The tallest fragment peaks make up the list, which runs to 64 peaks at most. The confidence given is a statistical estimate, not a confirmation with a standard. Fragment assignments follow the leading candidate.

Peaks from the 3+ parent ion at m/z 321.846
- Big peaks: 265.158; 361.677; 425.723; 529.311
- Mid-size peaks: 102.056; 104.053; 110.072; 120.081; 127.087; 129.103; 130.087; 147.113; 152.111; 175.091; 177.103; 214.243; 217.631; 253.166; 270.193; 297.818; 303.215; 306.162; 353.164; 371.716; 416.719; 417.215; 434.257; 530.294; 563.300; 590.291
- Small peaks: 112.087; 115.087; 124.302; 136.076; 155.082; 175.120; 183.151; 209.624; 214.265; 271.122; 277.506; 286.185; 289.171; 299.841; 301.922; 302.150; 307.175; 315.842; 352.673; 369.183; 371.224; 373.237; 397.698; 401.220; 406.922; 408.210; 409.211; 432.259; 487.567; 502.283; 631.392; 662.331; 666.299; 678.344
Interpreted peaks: {"425.723": "y_6(2+)", "104.053": "Imm-M", "253.166": "b_2-NH3", "129.103": "y_1-H2O", "417.215": "y_6-NH3(2+)", "217.631": "y_3(2+)", "130.087": "y_1-NH3", "127.087": "b_2-NH3(2+)", "270.193": "b_2", "434.257": "y_3", "147.113": "y_1", "303.215": "y_2", "416.719": "y_6-H2O(2+)", "563.300": "y_4", "152.111": "y_2(2+)", "102.056": "Imm-E", "409.211": "b_6(2+)", "112.087": "Imm-R-NH3", "315.842": "precursor-H2O(3+)", "373.237": "a_3", "286.185": "y_2-NH3"}
Assignment: IRMEMRK 99%
Modifications: none
Formula: C39H74N14O10S2
Calculated monoisotopic mass: 962.5154 Da
Bond coverage: 6 of 6
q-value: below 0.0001

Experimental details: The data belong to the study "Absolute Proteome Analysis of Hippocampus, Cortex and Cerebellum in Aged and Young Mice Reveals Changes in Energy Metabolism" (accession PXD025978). This one is from Mus musculus. Sample conditions: strain: C57BL/10J; extract: SDS lysate, MED FASP LysC and trypsin digest. Proteins were proteolysed with trypsin. Spectra from Q Exactive HF, fragmentation method HCD.